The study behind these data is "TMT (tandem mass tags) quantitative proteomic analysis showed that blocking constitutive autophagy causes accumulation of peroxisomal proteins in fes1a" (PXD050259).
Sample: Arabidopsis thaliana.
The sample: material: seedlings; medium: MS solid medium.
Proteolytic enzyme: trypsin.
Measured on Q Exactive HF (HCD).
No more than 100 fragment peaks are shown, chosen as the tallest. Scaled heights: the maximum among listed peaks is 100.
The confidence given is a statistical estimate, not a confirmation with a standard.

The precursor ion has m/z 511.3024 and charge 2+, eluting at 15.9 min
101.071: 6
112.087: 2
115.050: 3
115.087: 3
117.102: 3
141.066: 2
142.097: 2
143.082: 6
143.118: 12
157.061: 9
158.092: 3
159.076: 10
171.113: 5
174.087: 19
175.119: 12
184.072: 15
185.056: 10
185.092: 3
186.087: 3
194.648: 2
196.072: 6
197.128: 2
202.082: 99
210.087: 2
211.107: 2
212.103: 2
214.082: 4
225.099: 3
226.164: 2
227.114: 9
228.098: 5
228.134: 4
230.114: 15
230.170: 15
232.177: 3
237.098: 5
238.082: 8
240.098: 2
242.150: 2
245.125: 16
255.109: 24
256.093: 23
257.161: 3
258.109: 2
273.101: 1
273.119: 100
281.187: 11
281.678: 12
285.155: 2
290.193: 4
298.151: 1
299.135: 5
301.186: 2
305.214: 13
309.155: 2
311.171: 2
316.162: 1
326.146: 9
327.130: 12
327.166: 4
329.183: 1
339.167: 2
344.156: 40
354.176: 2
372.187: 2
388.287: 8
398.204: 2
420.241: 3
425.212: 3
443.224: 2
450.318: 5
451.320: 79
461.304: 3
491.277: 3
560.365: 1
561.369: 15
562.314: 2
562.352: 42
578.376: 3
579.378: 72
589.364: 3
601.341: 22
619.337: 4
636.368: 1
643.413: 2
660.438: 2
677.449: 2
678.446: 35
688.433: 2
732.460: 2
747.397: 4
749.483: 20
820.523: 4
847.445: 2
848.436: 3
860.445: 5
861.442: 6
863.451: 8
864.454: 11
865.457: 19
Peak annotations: {"y1+": 451.32, "y2+": 579.38, "y3+": 678.45, "y4+": 749.48, "y5+": 820.52, "b2+": 202.08, "b3+": 273.12, "b4+": 344.16, "b5+": 443.22, "y2-H2O+": 561.37, "y2-NH3+": 562.35, "y3-H2O+": 660.44, "y4-NH3+": 732.46, "b2-H2O+": 184.07, "b2-NH3+": 185.06, "b3-H2O+": 255.11, "b3-NH3+": 256.09, "b4-H2O+": 326.15, "b4-NH3+": 327.13, "b5-H2O+": 425.21, "a2+": 174.09, "a3+": 245.13, "a4+": 316.16, "internal AA-CO": 115.09, "internal SA-H2O": 141.07, "internal AA": 143.08, "internal AV-CO": 143.12, "internal SA": 159.08, "internal AV": 171.11, "internal SAA-H2O": 212.10, "internal VQ": 228.13, "internal SAA": 230.11, "internal AAV": 242.15, "internal SAAV": 329.18, "immonium Q": 101.07, "cleaved tag": 305.21}
Matches:
1) NSAAVQK[+304.2071] (almost certain)
Molecular formula: C37[13C]7H77N11[15N]2O14; Precursor mass error: +1.4 ppm; Share of listed intensity explained: 72%; Bond coverage: 5 of 6; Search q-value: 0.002; Precursor neutral mass: 1020.590 Da; Order not shown by the fragments: N1-S2